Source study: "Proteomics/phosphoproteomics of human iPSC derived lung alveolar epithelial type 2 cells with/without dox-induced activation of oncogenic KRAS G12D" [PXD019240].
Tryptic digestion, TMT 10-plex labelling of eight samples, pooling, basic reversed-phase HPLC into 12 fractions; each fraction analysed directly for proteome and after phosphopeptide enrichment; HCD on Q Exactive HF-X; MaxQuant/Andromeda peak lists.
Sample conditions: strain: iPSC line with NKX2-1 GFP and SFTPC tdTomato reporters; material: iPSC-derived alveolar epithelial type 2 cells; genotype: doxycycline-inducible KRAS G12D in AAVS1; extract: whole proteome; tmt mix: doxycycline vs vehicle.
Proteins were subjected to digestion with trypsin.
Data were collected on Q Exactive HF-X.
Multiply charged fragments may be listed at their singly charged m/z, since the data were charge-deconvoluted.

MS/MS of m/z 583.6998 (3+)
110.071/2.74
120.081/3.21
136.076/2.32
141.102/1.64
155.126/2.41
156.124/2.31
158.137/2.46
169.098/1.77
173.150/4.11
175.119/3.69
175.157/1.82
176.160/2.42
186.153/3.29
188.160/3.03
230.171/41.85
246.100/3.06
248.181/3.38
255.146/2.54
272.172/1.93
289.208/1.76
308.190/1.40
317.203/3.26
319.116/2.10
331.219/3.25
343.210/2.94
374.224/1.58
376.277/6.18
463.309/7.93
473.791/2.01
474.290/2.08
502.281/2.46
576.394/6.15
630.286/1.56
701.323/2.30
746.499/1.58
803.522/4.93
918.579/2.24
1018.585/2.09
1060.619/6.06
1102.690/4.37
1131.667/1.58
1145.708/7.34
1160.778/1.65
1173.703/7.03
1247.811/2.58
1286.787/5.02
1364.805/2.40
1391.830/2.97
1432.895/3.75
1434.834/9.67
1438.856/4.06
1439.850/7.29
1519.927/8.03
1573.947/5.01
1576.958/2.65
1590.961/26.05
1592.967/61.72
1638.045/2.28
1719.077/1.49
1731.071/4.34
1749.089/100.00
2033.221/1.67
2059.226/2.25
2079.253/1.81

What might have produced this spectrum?
(tmt)-SGQSK(tmt)GGILSK(tmt)
Assignment confidence: confident, 99%
Also possible: nothing close

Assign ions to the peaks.
whole tag 230.171; a1 289.208; b1 317.203; b2 374.224; y1 376.277; y2 463.309; b5(2+) 473.791; a3 474.290; b3 502.281; y3 576.394; y5 746.499; y6 803.522; b7 1060.619; a8 1145.708; y7 1160.778; b8 1173.703; y8 1247.811; b9 1286.787; y10 1432.895; precursor 1749.089

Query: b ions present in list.
b1, b2, b3, b5, b7, b8 and b9.

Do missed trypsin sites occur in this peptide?
Missed cleavage count: 1; located after K5.

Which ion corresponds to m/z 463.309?
The ion at m/z 463.309 is y2, corresponding to the last 2 residues (SK), charge 1+.

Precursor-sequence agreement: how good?
The expected m/z is 583.6994, making the error +0.6 ppm.